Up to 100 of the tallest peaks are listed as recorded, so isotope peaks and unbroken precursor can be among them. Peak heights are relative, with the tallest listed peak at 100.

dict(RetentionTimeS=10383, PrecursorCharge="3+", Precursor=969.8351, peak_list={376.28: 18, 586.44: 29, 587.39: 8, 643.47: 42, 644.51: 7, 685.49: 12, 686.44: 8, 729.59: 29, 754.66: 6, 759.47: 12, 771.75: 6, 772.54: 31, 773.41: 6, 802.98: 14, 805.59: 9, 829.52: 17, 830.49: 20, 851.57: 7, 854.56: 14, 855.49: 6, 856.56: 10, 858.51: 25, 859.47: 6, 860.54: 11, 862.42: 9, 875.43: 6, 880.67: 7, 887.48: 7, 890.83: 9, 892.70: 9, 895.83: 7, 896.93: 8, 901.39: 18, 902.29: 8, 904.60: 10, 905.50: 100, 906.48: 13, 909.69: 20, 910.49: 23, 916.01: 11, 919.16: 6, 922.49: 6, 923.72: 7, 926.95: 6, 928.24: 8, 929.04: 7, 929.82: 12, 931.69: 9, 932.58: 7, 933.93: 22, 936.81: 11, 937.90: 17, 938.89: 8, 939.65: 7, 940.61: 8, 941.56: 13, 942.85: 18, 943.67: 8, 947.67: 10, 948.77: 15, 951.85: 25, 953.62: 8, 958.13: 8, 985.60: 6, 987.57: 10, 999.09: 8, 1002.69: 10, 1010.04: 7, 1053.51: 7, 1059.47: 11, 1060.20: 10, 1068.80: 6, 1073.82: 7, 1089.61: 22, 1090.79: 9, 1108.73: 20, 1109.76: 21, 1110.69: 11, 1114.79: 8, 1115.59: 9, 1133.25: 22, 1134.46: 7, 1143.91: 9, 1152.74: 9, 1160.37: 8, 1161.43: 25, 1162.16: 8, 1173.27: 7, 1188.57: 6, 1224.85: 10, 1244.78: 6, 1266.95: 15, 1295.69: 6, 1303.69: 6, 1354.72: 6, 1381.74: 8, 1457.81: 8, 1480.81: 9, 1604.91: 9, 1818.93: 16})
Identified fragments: 376.28 (y1); 586.44 (y3); 643.47 (y4); 772.54 (y5); 1002.69 (y7); 1089.61 (y8); 1303.69 (y10); 896.93 (y14^2+); 759.47 (b5); 858.51 (b6); 987.57 (b7); 1115.59 (b8); 1457.81 (b11); 729.59 (b11^2+); 1604.91 (b12); 802.98 (b12^2+); 860.54 (b13^2+); 1818.93 (b14); 953.62 (b15^2+); 1133.25 (b18^2+); 1161.43 (b19^2+); 1266.95 (b21^2+); 985.60 (y7-NH3); 851.57 (b13-H2O^2+); 1152.74 (b19-H2O^2+); 830.49 (a6 or y13-H2O^2+); 587.39 (y3 M+1); 644.51 (y4 M+1); 859.47 (b6 M+1); 1090.79 (y8 M+1)
Possible sequences:
1. (+229.16)-SSQQVVEQDNLFDVSTEEGPIK(+229.16) - very strong
Modifications: a TMT 6/10/11-plex tag on the N-terminus and a TMT 6/10/11-plex tag on K22
Elemental formula: C120[13C]8H205N29[15N]2O45
Cleavages seen: 13 of 21
Neutral mass: 2906.483 Da

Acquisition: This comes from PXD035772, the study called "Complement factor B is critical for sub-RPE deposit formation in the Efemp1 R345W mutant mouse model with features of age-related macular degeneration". The sample was sourced from Mus musculus. The protease here was trypsin. Precursors were fragmented using CID; instrument: Orbitrap Fusion Lumos. Fragment m/z values are accurate only to about 0.5.